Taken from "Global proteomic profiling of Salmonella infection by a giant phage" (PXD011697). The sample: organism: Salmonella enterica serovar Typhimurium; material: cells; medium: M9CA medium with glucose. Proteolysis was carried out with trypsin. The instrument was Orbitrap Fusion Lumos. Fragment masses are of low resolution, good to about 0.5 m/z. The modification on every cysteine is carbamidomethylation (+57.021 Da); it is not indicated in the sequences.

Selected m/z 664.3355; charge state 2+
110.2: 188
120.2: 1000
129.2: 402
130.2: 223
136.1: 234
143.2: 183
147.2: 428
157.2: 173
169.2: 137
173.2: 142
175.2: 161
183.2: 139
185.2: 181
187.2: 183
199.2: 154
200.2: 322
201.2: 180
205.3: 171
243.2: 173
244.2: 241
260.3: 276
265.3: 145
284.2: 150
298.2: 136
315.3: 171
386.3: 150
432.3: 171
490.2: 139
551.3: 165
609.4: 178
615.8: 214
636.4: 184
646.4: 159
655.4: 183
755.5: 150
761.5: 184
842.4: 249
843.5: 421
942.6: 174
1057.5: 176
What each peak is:
m/z 147.2: y1 +K
m/z 260.3: y2 +L
m/z 432.3: y4 +TA
m/z 615.8: y12++
m/z 609.4: b6
m/z 129.2: y1-H2O
m/z 243.2: y2-NH3
m/z 655.4: precursor-H2O++
Likeliest peptide: PPDAVEATDTALK (0.40)
Observed mass: 1326.656 Da